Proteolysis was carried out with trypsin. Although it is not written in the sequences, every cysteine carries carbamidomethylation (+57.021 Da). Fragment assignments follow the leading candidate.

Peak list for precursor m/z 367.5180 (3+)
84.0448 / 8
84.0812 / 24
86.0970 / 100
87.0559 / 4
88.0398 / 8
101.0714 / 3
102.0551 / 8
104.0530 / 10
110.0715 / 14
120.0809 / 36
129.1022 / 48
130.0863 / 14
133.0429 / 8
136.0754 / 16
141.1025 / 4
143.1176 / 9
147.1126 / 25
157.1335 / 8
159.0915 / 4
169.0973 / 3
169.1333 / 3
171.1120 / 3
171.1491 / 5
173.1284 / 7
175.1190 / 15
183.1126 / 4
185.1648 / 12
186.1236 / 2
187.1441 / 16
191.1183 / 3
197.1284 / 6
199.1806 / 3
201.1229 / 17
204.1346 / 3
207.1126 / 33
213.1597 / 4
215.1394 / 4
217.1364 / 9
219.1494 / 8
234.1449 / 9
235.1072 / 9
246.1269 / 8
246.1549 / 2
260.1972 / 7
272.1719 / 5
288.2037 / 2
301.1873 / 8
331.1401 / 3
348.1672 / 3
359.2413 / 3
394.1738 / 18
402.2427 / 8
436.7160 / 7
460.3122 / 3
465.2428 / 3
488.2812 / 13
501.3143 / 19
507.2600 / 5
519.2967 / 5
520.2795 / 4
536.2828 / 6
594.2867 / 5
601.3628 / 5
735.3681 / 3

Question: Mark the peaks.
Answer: 147.1126 is y1; 234.1449 is y2; 394.1738 is y3; 507.2600 is y4; 735.3681 is y6; 436.7160 is y7^2+; 465.2428 is b4; 594.2867 is b5; 129.1022 is y1-H2O; 130.0863 is y1-NH3; 348.1672 is b3-H2O; 88.0398 is a1; 201.1229 is a2; 84.0448 is immonium E-H2O; 84.0812 is immonium K-NH3; 86.0970 is immonium L/I; 102.0551 is immonium E; 110.0715 is immonium H; 133.0429 is immonium C(cam)

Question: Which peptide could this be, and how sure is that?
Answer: DIHVEICSK [confident]

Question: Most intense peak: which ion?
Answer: Ion immonium L/I is the peak at m/z 86.0970: the immonium ion of leucine or isoleucine.

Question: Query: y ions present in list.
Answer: y1, y2, y3, y4, y6 and y7.

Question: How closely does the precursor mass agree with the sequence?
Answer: The deviation from the calculated m/z of 367.5183 is -0.9 ppm.

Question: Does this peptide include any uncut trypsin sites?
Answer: No missed cleavages.